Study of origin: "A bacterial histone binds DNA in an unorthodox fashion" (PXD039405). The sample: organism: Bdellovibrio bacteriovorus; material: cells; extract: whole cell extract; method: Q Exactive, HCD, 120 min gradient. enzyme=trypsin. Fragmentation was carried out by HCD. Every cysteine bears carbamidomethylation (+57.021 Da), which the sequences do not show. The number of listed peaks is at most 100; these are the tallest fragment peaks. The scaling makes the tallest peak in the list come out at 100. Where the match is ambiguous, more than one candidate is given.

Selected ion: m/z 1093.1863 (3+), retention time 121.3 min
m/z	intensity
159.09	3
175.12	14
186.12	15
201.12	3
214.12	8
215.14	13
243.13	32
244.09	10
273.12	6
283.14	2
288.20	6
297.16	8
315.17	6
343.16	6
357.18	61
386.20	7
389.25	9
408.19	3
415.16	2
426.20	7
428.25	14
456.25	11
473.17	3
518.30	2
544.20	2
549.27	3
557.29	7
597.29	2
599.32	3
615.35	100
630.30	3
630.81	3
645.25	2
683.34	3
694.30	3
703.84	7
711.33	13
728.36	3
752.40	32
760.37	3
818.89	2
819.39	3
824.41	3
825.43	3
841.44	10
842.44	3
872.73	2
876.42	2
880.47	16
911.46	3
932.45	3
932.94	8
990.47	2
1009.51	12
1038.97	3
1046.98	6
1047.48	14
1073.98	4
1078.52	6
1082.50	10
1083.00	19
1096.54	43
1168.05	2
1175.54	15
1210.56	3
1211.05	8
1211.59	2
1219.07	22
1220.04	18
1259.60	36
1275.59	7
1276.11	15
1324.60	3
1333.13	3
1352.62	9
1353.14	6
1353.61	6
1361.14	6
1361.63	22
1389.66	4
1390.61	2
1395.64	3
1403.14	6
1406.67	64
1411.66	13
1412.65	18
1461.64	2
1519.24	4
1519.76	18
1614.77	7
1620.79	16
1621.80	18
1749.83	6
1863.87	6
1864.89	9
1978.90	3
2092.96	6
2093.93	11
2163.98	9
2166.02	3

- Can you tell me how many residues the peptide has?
  It contains 28 residues.

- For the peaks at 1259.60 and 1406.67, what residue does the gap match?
  The gap amounts to 147.07; the matching residue is phenylalanine (F) at residue mass 147.07.

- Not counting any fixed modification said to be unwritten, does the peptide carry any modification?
  No, none to report.

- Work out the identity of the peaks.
  175.12 y1+; 288.20 y2+; 389.25 y3+; 518.30 y4+; 615.35 y5+; 752.40 y6+; 880.47 y7+; 1009.51 y8+; 1096.54 y9+; 1259.60 y10+; 630.30 y10++; 1406.67 y11+; 703.84 y11++; 1519.76 y12+; 760.37 y12++; 1620.79 y13+; 1749.83 y14+; 1863.87 y15+; 932.45 y15++; 1978.90 y16+; 2092.96 y17+; 1046.98 y17++; 2163.98 y18+; 1082.50 y18++; 1175.54 y19++; 1219.07 y20++; 1275.59 y21++; 1361.14 y23++; 1411.66 y24++; 243.13 b2+; 357.18 b3+; 456.25 b4+; 557.29 b5+; 728.36 b7+; 841.44 b8+; 186.12 y3-H2O++; 1078.52 y9-H2O+; 1389.66 y11-NH3+; 1073.98 y18-NH3++; 1210.56 y20-NH3++; 1352.62 y23-NH3++; 1403.14 y24-NH3++; 597.29 b6-NH3+; 711.33 b7-NH3+; 824.41 b8-NH3+; 911.46 b9-NH3+; 215.14 a2+; 428.25 a4+; 201.12 int(VT); 214.12 int(NV); 244.09 int(EN); 273.12 int(TGN); 297.16 int(NVT-H2O); 315.17 int(NVT); 343.16 int(ENV); 386.20 int(TGNL); 415.16 int(ANDN); 473.17 int(NDNE); 159.09 immonium W; 630.81 y10++ 13C; 1083.00 y18++ 13C; 1276.11 y21++ 13C; 1621.80 y13+ 13C; 1864.89 y15+ 13C

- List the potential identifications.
  IENVTGNLSWANDNETIFYSEQHPETLR [very high]

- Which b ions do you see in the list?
  b2, b3, b4, b5, b7 and b8.

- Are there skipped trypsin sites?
  There are none.

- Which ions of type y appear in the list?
  y1, y2, y3, y4, y5, y6, y7, y8, y9, y10, y11, y12, y13, y14, y15, y16, y17, y18, y19, y20, y21, y23 and y24.